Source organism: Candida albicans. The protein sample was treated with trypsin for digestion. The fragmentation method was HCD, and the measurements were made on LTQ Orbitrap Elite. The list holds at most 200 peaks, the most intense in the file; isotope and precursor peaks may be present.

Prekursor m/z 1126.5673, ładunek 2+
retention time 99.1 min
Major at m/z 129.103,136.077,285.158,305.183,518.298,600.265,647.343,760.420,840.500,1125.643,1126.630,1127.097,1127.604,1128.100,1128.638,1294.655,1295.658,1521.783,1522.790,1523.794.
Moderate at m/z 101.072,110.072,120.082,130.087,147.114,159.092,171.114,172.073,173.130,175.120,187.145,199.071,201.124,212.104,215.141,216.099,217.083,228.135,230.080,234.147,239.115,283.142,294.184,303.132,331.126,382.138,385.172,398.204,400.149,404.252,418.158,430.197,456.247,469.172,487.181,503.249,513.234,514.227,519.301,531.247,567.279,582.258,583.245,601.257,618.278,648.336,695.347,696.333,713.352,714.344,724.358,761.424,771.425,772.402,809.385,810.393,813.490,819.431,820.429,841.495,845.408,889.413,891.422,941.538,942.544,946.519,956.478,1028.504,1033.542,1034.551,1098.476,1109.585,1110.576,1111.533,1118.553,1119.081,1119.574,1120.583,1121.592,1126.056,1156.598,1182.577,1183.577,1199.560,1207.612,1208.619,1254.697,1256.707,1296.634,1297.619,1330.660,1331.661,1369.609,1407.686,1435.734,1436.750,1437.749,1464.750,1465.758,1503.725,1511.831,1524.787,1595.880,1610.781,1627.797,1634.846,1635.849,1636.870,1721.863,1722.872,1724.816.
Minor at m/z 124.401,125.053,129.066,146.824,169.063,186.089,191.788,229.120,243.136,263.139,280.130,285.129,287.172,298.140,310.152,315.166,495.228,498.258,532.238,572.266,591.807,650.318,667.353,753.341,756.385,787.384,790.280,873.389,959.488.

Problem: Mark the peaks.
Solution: 147.11 -> y1; 234.15 -> y2; 305.18 -> y3; 404.25 -> y4; 518.30 -> y5; 647.34 -> y6; 760.42 -> y7; 946.52 -> y9; 1033.54 -> y10; 1120.58 -> y11; 1207.61 -> y12; 1294.66 -> y13; 1464.75 -> y15; 1521.78 -> y16; 1634.85 -> y17; 1721.86 -> y18; 201.12 -> b2; 430.20 -> b4; 531.25 -> b5; 618.28 -> b6; 845.41 -> b9; 129.10 -> y1-H2O; 130.09 -> y1-NH3; 287.17 -> y3-H2O; 724.36 -> y15-NH3²⁺; 298.14 -> b3-H2O; 513.23 -> b5-H2O; 514.23 -> b5-NH3; 600.27 -> b6-H2O; 601.26 -> b6-NH3; 713.35 -> b7-H2O; 714.34 -> b7-NH3; 1028.50 -> b11-NH3; 173.13 -> a2; 503.25 -> a5; 171.11 -> IG internal; 215.14 -> IE-CO internal; 216.10 -> NT internal; 228.14 -> IGG internal; 230.08 -> DN internal; 243.14 -> IE internal; 285.16 -> NVA internal; 303.13 -> NTS internal; 315.17 -> SIGG internal; 331.13 -> DNT internal; 418.16 -> SDNT internal; 456.25 -> VIEN internal; 519.30 -> y5 M+1; 761.42 -> y7 M+1; 1034.55 -> y10 M+1; 1121.59 -> y11 M+1; 1208.62 -> y12 M+1; 1295.66 -> y13 M+1; 1465.76 -> y15 M+1; 1522.79 -> y16 M+1; 1523.79 -> y16 M+2; 1524.79 -> y16 M+3; 1635.85 -> y17 M+1; 1722.87 -> y18 M+1

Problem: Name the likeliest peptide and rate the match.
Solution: ISDNTSIGGLSSSSSVIENVASK (secure)

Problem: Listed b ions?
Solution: b2, b4, b5, b6 and b9.

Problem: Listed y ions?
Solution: y1, y2, y3, y4, y5, y6, y7, y9, y10, y11, y12, y13, y15, y16, y17 and y18.